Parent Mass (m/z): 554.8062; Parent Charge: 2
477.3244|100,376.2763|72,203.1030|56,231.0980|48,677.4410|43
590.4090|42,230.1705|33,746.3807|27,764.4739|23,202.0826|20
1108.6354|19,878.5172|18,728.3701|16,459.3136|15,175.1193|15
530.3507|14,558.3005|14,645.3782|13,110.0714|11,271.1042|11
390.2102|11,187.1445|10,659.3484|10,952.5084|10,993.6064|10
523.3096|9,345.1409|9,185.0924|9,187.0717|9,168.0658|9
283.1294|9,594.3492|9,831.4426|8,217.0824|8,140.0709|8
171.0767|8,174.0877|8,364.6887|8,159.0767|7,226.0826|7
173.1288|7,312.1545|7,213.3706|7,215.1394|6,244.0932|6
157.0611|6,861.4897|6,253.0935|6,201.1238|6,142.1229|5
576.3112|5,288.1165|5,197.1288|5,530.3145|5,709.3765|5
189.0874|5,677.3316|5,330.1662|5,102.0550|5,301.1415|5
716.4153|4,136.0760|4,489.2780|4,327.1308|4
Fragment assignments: 102.0550: imm. E, 173.1288: int(SL-CO), 174.0877: int(NS-CO), 187.1445: int(LT-CO), 197.1288: int(LT-H2O), 201.1238: int(SL), 202.0826: int(NS), 203.1030: a2, 215.1394: int(LT), 226.0826: int(EN-H2O), 230.1705: cleaved tag, 231.0980: b2, 244.0932: int(EN), 327.1308: b3-H2O, 345.1409: b3, 376.2763: y1, 459.3136: y2-H2O, 477.3244: y2, 590.4090: y3, 677.4410: y4, 764.4739: y5, 861.4897: y6-NH3, 878.5172: y6
Call: TENSSLTK(+229.16), firm, 99%
Chemical formula: C43[13C]4H82N11[15N]O18 | Calculated mass: 1107.5975 Da | Bond coverage: 6 of 7 | Taxon: Homo sapiens | Neutral mass: 1107.598 Da

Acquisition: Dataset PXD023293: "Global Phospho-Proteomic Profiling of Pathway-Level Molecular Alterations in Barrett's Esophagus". The sample material stems from Homo sapiens. The sample: material: esophageal biopsy; multiplexed: Barrett's esophagus, paired adjacent normal and non-Barrett's control biopsies. Enzymatic digestion was performed using trypsin. Acquisition was done on Q Exactive HF-X. Peaks come from MaxQuant's processed lists, in which most multiply charged fragments are given as 1+.